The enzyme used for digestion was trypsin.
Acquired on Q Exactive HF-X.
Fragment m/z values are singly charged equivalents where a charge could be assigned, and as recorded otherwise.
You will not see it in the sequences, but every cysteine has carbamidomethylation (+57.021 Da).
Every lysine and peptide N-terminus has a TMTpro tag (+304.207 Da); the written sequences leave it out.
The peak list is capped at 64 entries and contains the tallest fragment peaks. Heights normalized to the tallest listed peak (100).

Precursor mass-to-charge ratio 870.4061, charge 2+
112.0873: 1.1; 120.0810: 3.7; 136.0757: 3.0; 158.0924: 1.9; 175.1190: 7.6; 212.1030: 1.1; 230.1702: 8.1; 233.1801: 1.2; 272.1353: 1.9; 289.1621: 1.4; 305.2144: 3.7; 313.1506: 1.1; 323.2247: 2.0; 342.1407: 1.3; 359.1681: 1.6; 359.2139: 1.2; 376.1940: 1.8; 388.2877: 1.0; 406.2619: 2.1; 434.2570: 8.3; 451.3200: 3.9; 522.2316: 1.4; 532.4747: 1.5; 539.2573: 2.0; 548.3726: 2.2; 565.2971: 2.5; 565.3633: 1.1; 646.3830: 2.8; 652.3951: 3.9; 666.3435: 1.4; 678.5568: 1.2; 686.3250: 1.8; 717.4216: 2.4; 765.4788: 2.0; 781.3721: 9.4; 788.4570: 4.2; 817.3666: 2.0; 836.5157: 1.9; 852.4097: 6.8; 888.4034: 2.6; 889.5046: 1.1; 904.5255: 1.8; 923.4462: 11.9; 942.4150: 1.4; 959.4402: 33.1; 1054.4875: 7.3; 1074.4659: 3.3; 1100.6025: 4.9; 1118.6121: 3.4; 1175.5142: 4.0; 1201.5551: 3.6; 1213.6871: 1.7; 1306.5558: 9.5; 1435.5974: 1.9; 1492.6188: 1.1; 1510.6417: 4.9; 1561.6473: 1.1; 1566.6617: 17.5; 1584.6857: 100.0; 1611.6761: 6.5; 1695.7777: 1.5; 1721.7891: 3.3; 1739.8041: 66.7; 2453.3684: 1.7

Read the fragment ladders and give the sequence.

Precursor m/z 870.4061, charge 2+, neutral mass 1738.798 Da.

y ions in order from the C-terminus, measured from water plus a proton (19.018):
y1 175.1190: +156.1012 = R
y2 289.1621: +114.0431 = N
y3 376.1940: +87.0319 = S
y4 539.2573: +163.0633 = Y
y5 686.3250: +147.0677 = F
y6 817.3666: +131.0416 = M
y7 888.4034: +71.0368 = A
y8 959.4402: +71.0368 = A
y9 1074.4659: +115.0257 = D
y10 1175.5142: +101.0483 = T
y11 1306.5558: +131.0416 = M
Last y ion to MH+: 433.25 = E with the terminal +304.21

Start at 1.007 (a proton) and follow the b series from the N-terminus:
b1 434.2570: +433.2497 = E with the terminal +304.21
b2 565.2971: +131.0401 = M
b3 666.3435: +101.0464 = T
b4 781.3721: +115.0286 = D
b5 852.4097: +71.0376 = A
b6 923.4462: +71.0365 = A
b7 1054.4875: +131.0413 = M
b8 1201.5551: +147.0676 = F

EMTDAAMFYSNR matches; calculated mass 1738.798 Da.

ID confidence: very strong
Labelled peaks: 112.0873 is imm(R-NH3) | 120.0810 is imm(F) | 136.0757 is imm(Y) | 158.0924 is y1-NH3 | 175.1190 is y1 | 272.1353 is y2-NH3 | 289.1621 is y2 | 305.2144 is whole tag | 359.1681 is y3-NH3 | 376.1940 is y3 | 406.2619 is a1 | 434.2570 is b1 | 522.2316 is y4-NH3 | 539.2573 is y4 | 565.2971 is b2 | 666.3435 is b3 | 686.3250 is y5 | 781.3721 is b4 | 817.3666 is y6 | 852.4097 is b5 | 888.4034 is y7 | 923.4462 is b6 | 942.4150 is y8-NH3 | 959.4402 is y8 | 1054.4875 is b7 | 1074.4659 is y9 | 1175.5142 is y10 | 1201.5551 is b8 | 1306.5558 is y11 | 1739.8041 is precursor